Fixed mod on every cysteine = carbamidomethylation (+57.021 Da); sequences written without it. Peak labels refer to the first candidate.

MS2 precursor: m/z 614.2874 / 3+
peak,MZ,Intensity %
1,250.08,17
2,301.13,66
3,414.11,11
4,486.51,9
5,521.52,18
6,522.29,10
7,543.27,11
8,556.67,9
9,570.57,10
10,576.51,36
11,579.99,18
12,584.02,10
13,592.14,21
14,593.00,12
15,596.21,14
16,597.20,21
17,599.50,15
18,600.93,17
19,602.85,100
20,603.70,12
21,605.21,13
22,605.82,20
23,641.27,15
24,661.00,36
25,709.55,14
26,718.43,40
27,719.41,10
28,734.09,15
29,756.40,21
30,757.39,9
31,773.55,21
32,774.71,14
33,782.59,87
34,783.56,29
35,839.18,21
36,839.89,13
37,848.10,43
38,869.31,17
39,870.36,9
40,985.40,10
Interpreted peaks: y5 641.27, y6 +N[+0.9840] 756.40, y7 +L 869.31, y9²⁺ +NE 556.67, y11²⁺ +HA 661.00, y12²⁺ +D 718.43, y13²⁺ +K 782.59, y14³⁺ +Y 576.51, b9²⁺ 543.27, b10²⁺ +N[+0.9840] 600.93, b12²⁺ +HE 734.09, b14²⁺ +VE 848.10, a2 250.08, y6 iso1 757.39, y7 iso1 870.36
Putative peptide: NYKDHANELN[+0.9840]HEVEK, very high
Mods: deamidation on N10
Molecular formula: C78H117N23O29
Calculated mass: 1839.8388 Da
Precursor error: +0.9 ppm
Bond coverage: 10 of 14
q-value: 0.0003
From protein: Uncharacterized protein SAV0968 (SAV0968, Q99VC2)
Protein positions: 101-115
Precursor neutral mass: 1839.840 Da

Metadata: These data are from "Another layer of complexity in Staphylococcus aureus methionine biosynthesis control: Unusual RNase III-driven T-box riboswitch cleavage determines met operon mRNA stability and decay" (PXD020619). Organism of origin: Staphylococcus aureus subsp. aureus str. Newman. Proteins were digested with trypsin. Fragmented by CID. Fragment tolerance: 0.5 m/z.